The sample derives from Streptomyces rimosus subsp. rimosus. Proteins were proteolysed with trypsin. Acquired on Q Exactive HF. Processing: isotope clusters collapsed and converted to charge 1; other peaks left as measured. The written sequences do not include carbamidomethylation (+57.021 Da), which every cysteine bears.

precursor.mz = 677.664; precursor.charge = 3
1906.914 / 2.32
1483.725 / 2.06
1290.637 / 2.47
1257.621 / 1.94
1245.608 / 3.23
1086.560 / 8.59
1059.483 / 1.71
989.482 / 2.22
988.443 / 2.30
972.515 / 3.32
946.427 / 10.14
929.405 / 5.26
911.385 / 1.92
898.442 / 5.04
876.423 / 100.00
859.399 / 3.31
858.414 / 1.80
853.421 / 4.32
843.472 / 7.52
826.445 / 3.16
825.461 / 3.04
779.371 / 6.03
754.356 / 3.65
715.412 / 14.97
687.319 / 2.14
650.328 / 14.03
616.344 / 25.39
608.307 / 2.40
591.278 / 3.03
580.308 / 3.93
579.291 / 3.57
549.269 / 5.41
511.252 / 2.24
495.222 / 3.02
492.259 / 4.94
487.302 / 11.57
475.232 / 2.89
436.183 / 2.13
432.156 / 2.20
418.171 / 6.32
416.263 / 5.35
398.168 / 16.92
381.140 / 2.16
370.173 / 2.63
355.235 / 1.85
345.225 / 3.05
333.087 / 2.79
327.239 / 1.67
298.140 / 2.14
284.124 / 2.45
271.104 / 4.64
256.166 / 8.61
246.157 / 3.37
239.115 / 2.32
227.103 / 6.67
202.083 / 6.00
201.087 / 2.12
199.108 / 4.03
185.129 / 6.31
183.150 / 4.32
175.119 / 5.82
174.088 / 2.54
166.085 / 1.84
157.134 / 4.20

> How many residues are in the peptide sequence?
Length: 20 residues.

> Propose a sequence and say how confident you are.
ALAVGCDVSDAEQVEAAVAR (99%)

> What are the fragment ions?
y6: 616.344
y7: 715.412
y5: 487.302
b3: 256.166
y8: 843.472
b2: 185.129
y1: 175.119
y4: 416.263
a2: 157.134
y2: 246.157
y9: 972.515
y12: 1245.608
y8-17: 826.445
y3: 345.225
y8-18: 825.461
internal GCD: 333.087
b10: 988.443
internal VGCD: 432.156
b7: 687.319
b4: 355.235
b11: 1059.483
a4: 327.239

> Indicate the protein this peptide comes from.
Short-chain reductase protein NovJ (novJ, A0ABY3ZBP2), residues 57 to 76.

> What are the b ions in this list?
b2, b3, b4, b7, b10 and b11.

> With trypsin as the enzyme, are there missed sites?
No.